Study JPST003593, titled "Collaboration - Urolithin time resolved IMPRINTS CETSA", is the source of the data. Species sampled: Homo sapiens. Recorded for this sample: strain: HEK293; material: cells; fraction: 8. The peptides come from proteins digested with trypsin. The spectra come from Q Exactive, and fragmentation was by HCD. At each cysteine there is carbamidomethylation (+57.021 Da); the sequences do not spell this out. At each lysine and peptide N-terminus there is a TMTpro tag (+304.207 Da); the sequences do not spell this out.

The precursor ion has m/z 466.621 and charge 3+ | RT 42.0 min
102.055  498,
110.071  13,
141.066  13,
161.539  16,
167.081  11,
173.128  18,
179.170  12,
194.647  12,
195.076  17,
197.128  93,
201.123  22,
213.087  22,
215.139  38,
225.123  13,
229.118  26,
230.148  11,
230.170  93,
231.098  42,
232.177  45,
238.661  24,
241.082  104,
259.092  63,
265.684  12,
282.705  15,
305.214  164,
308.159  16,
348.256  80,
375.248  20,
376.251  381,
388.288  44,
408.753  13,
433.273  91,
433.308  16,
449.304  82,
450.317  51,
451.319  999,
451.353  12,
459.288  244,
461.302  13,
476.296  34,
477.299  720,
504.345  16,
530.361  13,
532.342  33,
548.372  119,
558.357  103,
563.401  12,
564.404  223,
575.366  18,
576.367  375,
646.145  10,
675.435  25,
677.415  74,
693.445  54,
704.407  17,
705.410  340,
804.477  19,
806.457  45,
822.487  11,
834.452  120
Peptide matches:
- ATVEELK - high
- ATVEEIK - very low
Elemental formula: C50[13C]14H110N10[15N]4O19
Neutral mass: 1396.841 Da
Order not shown by the fragments: none
Assigned peaks (best match): y(1) 451.32, y(2) 564.40, y(2)++ 282.71, y(3) 693.45, y(4) 822.49, b(1) 376.25, b(2) 477.30, b(3) 576.37, b(4) 705.41, b(5) 834.45, y(1)-H2O 433.31, y(3)-H2O 675.44, y(4)-H2O 804.48, b(2)-H2O 459.29, b(3)-H2O 558.36, a(1) 348.26, a(2) 449.30, a(3) 548.37, a(4) 677.42, a(5) 806.46, internal-TV-CO 173.13, internal-TV 201.12, internal-VE 229.12, internal-EE-CO 231.10, internal-EE-H2O 241.08, internal-EE 259.09, imm E 102.06, whole tag 305.21